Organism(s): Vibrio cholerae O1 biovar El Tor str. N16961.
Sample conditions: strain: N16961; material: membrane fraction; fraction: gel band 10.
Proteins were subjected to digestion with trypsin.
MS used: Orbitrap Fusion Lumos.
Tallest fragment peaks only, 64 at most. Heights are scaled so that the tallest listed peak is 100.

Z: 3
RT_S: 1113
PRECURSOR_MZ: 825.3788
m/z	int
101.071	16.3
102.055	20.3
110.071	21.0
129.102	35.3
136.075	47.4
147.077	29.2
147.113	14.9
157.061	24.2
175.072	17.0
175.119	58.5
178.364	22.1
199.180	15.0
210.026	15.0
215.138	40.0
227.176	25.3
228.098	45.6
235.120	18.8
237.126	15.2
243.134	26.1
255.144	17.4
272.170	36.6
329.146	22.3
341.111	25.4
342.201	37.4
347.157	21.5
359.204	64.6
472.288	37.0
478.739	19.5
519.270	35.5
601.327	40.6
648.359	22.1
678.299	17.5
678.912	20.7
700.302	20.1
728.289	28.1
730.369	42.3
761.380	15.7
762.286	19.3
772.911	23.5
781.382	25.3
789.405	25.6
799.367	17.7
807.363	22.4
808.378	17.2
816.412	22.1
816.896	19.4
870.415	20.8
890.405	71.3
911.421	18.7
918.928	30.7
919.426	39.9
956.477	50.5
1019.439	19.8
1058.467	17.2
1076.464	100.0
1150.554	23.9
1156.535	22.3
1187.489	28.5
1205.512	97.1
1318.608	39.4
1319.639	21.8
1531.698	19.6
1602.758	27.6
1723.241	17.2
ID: SSATYQPHANVIEGEC(cam)EEISPR
Reliability: 99%
PTMs: carbamidomethylation on C16; Chemical formula: C103H160N30O39S; Monoisotopic mass: 2473.1180 Da; Bond coverage: 17 of 21; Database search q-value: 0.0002; Source protein: Uncharacterized protein (VC_A0845, Q9KLA1); Species: Vibrio cholerae; Precursor neutral mass: 2473.115 Da
Peaks accounted for: 175.12 -> y1, 272.17 -> y2, 359.20 -> y3, 472.29 -> y4, 601.33 -> y5, 730.37 -> y6, 890.41 -> y7, 1019.44 -> y8, 1076.46 -> y9, 1205.51 -> y10, 1318.61 -> y11, 1531.70 -> y13, 1602.76 -> y14, 870.42 -> y15²⁺, 918.93 -> y16²⁺, 1150.55 -> y20²⁺, 175.07 -> b2, 347.16 -> b4, 1156.54 -> b11, 1058.47 -> b19²⁺, 255.14 -> y2-NH3, 1187.49 -> y10-H2O, 157.06 -> b2-H2O, 228.10 -> b3-H2O, 329.15 -> b4-H2O, 147.08 -> a2, 215.14 -> int IE-CO, 235.12 -> int PH, 243.13 -> int IE, 342.20 -> int VIE, 519.27 -> int PHANV, 101.07 -> immonium Q, 102.06 -> immonium E, 110.07 -> immonium H, 136.08 -> immonium Y, 919.43 -> y16²⁺ M+1